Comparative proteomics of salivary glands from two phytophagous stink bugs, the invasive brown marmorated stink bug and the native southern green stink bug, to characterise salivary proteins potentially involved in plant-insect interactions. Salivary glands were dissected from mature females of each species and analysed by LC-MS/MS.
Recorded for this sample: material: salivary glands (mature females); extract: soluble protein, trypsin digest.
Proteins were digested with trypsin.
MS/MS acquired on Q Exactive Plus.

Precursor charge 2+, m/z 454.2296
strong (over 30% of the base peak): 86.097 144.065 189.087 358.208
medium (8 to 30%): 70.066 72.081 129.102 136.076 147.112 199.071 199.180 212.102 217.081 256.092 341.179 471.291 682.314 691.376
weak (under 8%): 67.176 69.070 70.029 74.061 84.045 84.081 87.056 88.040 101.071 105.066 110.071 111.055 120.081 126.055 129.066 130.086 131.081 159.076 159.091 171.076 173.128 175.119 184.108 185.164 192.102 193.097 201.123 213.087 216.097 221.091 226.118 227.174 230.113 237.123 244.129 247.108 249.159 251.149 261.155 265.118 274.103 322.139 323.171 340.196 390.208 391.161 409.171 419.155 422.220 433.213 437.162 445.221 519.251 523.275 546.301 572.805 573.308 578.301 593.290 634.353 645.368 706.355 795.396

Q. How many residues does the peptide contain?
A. 8 residues long.

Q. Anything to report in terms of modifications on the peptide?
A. No modifications to list.

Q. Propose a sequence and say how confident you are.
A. DTGYIPNK
Probability: 0.99

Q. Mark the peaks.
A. y3 = 358.208, a2 = 189.087, Imm-L/I = 86.097, y6 = 691.376, Imm-Y = 136.076, b2 = 217.081, y4 = 471.291, y1-H2O = 129.102, b2-H2O = 199.071, b3-H2O = 256.092, Imm-P = 70.066, PN internal = 212.102, y3-NH3 = 341.179, y1 = 147.112, Imm-K-NH3 = 84.081, Imm-T = 74.061, y2 = 261.155, a1 = 88.040, y3-H2O = 340.196, a4 = 409.171, y5 = 634.353, b3 = 274.103, GY-CO internal = 193.097, GY internal = 221.091, b4 = 437.162, y1-NH3 = 130.086, b4-H2O = 419.155, y2-NH3 = 244.129, TGY internal = 322.139, p-H2O²⁺ = 445.221, Imm-N = 87.056, TG internal = 159.076, TG-CO internal = 131.081, PN-CO internal = 184.108

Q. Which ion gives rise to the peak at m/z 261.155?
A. m/z 261.155: y2, the last 2 residues (NK), charge 1+.

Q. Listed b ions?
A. b2, b3 and b4.

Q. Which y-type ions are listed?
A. y1, y2, y3, y4, y5 and y6.